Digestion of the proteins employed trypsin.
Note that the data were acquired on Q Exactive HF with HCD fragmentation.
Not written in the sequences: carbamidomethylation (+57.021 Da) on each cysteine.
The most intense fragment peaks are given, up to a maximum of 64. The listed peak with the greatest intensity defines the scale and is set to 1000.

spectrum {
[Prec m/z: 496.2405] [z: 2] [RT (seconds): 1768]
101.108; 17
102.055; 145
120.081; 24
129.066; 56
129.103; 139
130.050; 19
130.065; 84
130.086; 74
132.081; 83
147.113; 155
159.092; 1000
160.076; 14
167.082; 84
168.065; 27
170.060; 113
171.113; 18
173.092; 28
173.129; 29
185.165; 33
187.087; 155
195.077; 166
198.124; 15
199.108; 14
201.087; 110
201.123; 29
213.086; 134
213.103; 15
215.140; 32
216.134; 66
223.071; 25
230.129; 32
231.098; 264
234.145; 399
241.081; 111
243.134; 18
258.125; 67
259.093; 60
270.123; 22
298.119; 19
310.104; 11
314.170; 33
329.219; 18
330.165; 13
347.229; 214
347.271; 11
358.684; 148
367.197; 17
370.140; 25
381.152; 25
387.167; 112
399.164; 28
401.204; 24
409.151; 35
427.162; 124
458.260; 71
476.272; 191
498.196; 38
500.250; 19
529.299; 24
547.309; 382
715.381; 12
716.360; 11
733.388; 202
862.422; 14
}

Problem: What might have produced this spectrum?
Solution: EEWAELSK
P(correct): 99%

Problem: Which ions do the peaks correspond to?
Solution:
* 101.108 = Imm-K
* 102.055 = a1
* 129.103 = y1-H2O
* 130.086 = y1-NH3
* 147.113 = y1
* 159.092 = Imm-W
* 173.092 = internal-AE-CO
* 173.129 = internal-LS-CO
* 201.087 = internal-AE
* 201.123 = internal-LS
* 215.140 = internal-EL-CO
* 216.134 = y2-H2O
* 230.129 = y4-NH3++
* 231.098 = a2
* 234.145 = y2
* 241.081 = b2-H2O
* 243.134 = internal-EL
* 258.125 = internal-WA
* 259.093 = b2
* 314.170 = internal-AEL
* 329.219 = y3-H2O
* 330.165 = internal-ELS
* 347.229 = y3
* 358.684 = y6-NH3++
* 367.197 = y6++
* 387.167 = internal-EWA
* 401.204 = internal-AELS
* 427.162 = b3-H2O
* 458.260 = y4-H2O
* 476.272 = y4
* 498.196 = b4-H2O
* 500.250 = internal-WAEL
* 529.299 = y5-H2O
* 547.309 = y5
* 715.381 = y6-H2O
* 716.360 = y6-NH3
* 733.388 = y6

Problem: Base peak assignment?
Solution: The m/z 159.092 peak is Imm-W, meaning the immonium ion of tryptophan.